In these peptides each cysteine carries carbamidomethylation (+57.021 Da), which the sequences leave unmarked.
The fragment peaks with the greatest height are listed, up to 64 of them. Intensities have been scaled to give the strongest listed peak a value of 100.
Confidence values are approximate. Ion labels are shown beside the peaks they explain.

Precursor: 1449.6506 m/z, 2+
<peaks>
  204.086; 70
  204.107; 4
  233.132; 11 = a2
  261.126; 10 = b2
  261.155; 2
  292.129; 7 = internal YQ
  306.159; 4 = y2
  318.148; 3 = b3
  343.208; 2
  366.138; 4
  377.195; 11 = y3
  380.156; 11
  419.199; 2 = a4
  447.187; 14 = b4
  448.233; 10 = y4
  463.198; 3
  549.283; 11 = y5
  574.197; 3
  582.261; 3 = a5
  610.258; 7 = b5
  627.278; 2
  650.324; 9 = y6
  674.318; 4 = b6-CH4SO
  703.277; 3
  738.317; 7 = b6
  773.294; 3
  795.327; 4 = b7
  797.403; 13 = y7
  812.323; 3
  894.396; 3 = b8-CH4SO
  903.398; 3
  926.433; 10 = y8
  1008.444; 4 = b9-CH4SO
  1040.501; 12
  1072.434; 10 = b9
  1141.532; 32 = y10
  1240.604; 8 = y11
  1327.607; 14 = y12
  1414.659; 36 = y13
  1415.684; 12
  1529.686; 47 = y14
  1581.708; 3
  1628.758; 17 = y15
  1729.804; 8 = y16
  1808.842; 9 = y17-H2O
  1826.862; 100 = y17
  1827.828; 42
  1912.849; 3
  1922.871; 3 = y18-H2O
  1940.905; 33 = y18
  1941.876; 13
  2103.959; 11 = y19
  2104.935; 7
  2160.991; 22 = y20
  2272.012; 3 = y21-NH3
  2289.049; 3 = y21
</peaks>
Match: M[Oxidation]LGEYQGYNPTVDSSVTNEFTTAAMR, very strong, 99%
Mods: oxidation on M1
Elemental formula: C123H188N32O45S2
Monoisotopic mass: 2897.2848 Da
Precursor error: +0.6 ppm
Explained intensity: 71%
Bonds covered: 22 of 25
Observed mass: 2897.287 Da
Residues whose order the peaks leave open: M1-L2, T17-N18, M25-R26

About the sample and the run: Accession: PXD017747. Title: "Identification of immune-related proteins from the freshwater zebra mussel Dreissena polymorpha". The sample was taken from Dreissena polymorpha. Cleavage enzyme: trypsin. Analysis was carried out on Q Exactive HF.